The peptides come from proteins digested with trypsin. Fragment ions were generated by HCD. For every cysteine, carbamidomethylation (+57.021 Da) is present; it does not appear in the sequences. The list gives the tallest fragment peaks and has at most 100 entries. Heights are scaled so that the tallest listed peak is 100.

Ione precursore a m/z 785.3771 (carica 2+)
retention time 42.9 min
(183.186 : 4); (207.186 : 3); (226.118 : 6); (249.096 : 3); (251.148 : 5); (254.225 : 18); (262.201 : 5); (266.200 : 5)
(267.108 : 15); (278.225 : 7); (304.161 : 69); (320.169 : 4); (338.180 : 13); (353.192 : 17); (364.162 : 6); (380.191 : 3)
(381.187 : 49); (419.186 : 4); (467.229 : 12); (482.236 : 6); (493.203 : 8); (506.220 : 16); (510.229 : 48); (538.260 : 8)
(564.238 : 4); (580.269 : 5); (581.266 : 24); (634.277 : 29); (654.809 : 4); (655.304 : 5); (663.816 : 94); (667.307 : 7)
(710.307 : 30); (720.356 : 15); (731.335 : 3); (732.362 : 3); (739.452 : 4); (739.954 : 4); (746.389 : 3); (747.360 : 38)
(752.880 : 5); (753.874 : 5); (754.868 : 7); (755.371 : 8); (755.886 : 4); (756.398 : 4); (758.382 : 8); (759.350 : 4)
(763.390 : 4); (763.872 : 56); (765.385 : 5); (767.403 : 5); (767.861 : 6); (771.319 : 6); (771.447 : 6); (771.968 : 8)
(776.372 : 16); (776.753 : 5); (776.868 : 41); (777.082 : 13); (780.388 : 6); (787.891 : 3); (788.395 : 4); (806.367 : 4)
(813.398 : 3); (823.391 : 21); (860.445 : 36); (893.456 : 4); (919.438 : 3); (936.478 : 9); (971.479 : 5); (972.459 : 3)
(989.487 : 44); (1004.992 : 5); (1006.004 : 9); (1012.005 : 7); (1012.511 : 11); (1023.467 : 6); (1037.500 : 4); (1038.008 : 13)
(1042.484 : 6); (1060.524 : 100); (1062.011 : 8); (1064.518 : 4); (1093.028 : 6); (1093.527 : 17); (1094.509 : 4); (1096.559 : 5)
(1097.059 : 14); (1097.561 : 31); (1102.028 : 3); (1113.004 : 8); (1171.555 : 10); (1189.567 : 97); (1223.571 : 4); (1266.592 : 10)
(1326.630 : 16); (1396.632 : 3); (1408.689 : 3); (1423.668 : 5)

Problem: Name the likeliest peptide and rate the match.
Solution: (carb)-SLHEAELLQSDER
Estimated confidence: 99%
Not ruled out: none close

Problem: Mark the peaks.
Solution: b2-H2O = 226.118; internal HE-H2O = 249.096; internal LH = 251.148; internal HE = 267.108; y2 = 304.161; a3 = 353.192; internal LHE = 380.191; b3 = 381.187; y3 = 419.186; a4 = 482.236; y4 = 506.220; b4 = 510.229; b5 = 581.266; y5 = 634.277; y11-H2O++ = 654.809; y11-NH3++ = 655.304; y11++ = 663.816; b6 = 710.307; y12++ = 720.356; y6 = 747.360; parent-H2O++ = 776.372; parent-NH3++ = 776.868; b7 = 823.391; y7 = 860.445; b8 = 936.478; y8-H2O = 971.479; y8-NH3 = 972.459; y8 = 989.487; y9 = 1060.524; y10-H2O = 1171.555; y10 = 1189.567; b11 = 1266.592; y11 = 1326.630

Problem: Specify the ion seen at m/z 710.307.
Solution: The identity of the m/z 710.307 peak is b6: the first 6 residues (SLHEAE), charge 1+.